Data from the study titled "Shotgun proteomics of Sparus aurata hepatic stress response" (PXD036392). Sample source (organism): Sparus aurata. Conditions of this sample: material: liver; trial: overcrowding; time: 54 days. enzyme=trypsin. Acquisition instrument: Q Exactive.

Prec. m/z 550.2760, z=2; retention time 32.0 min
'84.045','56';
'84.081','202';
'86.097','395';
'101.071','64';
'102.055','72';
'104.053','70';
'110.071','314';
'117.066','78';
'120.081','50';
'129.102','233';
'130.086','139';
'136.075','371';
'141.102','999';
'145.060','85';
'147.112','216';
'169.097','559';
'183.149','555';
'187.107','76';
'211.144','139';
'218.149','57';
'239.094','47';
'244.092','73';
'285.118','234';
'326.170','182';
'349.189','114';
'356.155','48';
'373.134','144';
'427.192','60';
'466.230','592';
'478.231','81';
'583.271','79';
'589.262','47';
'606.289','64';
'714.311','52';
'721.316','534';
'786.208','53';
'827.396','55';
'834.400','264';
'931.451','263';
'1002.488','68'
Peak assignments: 84.05 [imm E-18] | 84.08 [imm K-17] | 86.10 [imm L/I] | 101.07 [imm Q] | 102.06 [imm E] | 104.05 [imm M] | 129.10 [y1-18] | 130.09 [y1-17] | 141.10 [a2] | 147.11 [y1] | 169.10 [b2] | 183.15 [internal PI-28] | 211.14 [internal PI] | 218.15 [y2] | 244.09 [internal DQ] | 326.17 [internal PID] | 349.19 [y3] | 373.13 [internal DQE] | 466.23 [y8^2+] | 478.23 [y4] | 583.27 [internal PIDQE] | 589.26 [y5-17] | 606.29 [y5] | 714.31 [internal PIDQEM] | 721.32 [y6] | 834.40 [y7] | 931.45 [y8] | 1002.49 [y9]
ID: PAPIDQEMAK [firm]
PTMs: none
Share of listed intensity explained: 81%
Backbone bonds with an ion: 9 of 9
Taxon: Sparus aurata